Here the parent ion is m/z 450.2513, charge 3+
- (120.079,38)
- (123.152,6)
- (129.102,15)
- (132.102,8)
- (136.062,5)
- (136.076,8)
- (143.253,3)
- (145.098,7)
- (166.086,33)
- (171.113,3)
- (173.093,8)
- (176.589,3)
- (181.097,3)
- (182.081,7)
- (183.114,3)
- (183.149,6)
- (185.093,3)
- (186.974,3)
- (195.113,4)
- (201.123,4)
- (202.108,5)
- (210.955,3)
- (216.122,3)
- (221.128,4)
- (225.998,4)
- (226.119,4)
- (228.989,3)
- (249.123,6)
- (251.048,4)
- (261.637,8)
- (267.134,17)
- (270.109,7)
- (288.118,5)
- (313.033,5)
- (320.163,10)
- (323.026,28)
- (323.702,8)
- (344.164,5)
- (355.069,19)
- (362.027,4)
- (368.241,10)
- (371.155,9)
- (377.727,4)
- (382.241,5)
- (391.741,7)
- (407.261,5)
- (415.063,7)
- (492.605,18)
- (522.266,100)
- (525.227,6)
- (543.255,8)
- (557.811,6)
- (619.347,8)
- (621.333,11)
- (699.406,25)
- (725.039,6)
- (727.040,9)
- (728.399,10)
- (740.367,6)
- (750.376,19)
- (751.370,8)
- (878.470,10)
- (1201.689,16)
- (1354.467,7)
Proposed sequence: M[Oxidation]PLLKEVPRSY
Match confidence: 0.99
Competing matches: n/a
Modified residues: oxidation on M1 | Share of listed intensity explained: 30% | Protein match: Zinc finger protein Aiolos (IKZF3, Q9UKT9) | Protein positions: 415-425 | Neutral mass: 1347.732 Da
Peak identities: Imm-Y = 136.076, b2-CH4SO+ = 181.097, y1+ = 182.081, y4++ = 261.637, b4-CH4SO+ = 407.261, y4+ = 522.266, y5+ = 621.333, b6+ = 728.399, y6+ = 750.376, y7+ = 878.470, y10+ = 1201.689

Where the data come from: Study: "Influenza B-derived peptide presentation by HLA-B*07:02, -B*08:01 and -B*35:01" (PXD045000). Taxon: Homo sapiens. Recorded for this sample: strain: C1R.B*35:01; material: B-lymphoblastoid cells; genotype: transfected with HLA-B*35:01; treatment: uninfected; extract: HLA class I peptides immunopurified with W6/32 antibody; fraction: pool 1. These are peptides measured without any protease digest. The measurements were made on Q Exactive.